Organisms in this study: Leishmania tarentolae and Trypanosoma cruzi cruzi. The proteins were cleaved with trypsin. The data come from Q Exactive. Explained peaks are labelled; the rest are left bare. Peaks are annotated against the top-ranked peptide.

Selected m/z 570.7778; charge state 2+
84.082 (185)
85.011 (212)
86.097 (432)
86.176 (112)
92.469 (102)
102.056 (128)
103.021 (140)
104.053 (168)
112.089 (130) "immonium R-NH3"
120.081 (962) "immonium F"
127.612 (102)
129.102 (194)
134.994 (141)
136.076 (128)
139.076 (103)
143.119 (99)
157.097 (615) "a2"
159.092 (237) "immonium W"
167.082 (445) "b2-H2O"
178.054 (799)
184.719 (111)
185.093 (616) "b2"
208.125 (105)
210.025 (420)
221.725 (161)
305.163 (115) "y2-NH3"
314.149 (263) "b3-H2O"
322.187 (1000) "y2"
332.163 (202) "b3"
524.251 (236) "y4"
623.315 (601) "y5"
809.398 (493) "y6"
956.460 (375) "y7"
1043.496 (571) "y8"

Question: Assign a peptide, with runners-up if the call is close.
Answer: PSFWVSDFR (0.99)

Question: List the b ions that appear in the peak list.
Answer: b2 and b3.

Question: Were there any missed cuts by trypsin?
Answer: None were missed.

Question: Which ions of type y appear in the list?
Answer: y2, y4, y5, y6, y7 and y8.